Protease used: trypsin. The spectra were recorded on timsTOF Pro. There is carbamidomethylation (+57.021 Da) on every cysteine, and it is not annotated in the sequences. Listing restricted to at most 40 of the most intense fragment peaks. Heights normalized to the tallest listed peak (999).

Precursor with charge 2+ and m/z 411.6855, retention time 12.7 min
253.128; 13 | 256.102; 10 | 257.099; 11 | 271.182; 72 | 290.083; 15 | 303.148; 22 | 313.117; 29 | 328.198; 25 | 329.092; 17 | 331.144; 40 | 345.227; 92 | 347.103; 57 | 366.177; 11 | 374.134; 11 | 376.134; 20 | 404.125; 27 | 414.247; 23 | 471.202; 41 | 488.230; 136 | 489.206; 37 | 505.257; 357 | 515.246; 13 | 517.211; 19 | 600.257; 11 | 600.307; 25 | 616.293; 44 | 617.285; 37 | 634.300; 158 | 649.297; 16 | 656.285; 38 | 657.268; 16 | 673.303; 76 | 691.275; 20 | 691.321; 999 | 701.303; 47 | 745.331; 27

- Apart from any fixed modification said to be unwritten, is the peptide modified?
  No, none to report.

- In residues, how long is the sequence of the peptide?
  The peptide is 7 residues long.

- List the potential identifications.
  MGECGIR (confidence 0.99)

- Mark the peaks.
  290.08	internal EC
328.20	y3-NH3
329.09	internal GEC-H2O
331.14	internal CGI
345.23	y3
347.10	internal GEC
404.13	internal GECG
488.23	y4-NH3
505.26	y4
616.29	y5-H2O
634.30	y5
691.32	y6

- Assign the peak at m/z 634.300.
  The peak at m/z 634.300 is assigned to y5, which represents the last 5 residues (ECGIR), charge 1+.